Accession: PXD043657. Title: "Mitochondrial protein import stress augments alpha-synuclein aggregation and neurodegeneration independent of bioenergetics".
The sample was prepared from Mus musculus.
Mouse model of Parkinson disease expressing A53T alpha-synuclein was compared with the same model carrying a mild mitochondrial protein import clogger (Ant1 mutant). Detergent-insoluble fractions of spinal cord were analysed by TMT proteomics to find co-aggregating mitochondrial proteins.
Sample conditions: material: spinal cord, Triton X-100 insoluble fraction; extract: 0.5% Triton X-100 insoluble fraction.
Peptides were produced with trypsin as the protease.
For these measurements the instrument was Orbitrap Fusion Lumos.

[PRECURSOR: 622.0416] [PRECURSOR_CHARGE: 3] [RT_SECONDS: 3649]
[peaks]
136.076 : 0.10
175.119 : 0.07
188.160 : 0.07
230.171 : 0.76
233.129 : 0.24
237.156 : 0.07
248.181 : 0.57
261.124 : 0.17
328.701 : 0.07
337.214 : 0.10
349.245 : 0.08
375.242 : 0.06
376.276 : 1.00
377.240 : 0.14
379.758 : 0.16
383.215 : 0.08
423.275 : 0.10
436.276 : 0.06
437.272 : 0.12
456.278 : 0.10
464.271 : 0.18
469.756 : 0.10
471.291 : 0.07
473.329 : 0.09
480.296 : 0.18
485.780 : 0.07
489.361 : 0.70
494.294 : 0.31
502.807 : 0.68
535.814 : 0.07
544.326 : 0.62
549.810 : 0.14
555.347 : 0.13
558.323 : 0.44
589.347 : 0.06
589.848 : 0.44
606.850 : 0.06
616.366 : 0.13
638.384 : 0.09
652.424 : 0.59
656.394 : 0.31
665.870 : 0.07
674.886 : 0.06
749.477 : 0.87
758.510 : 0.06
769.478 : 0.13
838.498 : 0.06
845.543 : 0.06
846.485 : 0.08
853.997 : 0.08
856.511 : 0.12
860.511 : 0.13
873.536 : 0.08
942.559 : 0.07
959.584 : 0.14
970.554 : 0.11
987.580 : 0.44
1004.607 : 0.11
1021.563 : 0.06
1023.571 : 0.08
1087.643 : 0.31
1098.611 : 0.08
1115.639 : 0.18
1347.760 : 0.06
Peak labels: y1+ +K[TMT6plex] 376.28, y2+ +I 489.36, y3+ +Y 652.42, y4+ +P 749.48, y4++ 375.24, b2++ +[TMT6plex]-SR 237.16, b4++ +VT 337.21, b6+ +LS 873.54, b6++ 437.27, b7+ +N 987.58, b7++ 494.29, b8+ +Q 1115.64, b8++ 558.32, b9++ +P 606.85, y5-NH3+ 860.51, b2-NH3+ 456.28, b3-NH3+ 555.35, b4-NH3+ 656.39, b4-NH3++ 328.70, b5-NH3+ 769.48, b6-NH3+ 856.51, b7-NH3+ 970.55, b7-NH3++ 485.78, b8-NH3+ 1098.61, b8-NH3++ 549.81, a6+ 845.54, a7+ 959.58, a8+ 1087.64, parent-NH3+++ 616.37, internal PY-CO 233.13, internal PY 261.12, Imm-Y 136.08, whole tag 230.17
Peptide: [TMT6plex]-SRVTLSNQPYIK[TMT6plex] - very strong, 99%
Mods: a TMT 6/10/11-plex tag on the N-terminus and a TMT 6/10/11-plex tag on K12 | Calculated monoisotopic mass: 1863.0984 Da | Mass error: +2.5 ppm | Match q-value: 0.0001 | Protein: Thy-1 membrane glycoprotein (Thy1, P01831) | Organism: Mus musculus | Order not fixed by the main ion series: S1-R2, V3-T4, L5-S6